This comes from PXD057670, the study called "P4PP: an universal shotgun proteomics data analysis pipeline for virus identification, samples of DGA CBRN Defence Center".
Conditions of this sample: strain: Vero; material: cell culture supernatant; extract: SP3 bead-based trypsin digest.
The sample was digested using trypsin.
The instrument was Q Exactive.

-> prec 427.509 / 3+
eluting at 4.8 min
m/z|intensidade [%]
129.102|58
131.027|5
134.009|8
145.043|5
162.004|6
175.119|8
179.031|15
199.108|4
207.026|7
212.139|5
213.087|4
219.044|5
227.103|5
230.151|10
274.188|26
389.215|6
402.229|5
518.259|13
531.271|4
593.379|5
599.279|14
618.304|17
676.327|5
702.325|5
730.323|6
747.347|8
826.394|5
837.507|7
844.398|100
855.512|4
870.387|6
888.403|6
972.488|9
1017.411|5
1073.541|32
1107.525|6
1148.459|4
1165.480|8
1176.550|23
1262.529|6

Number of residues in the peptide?
12 amino acid residues.

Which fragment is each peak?
274.188 y2 | 518.259 y4 | 175.119 y1 | 389.215 y3 | 888.403 y8 | 676.327 y6 | 219.044 b2

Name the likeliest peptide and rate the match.
CDSSPDSAEDVR
How sure: near certain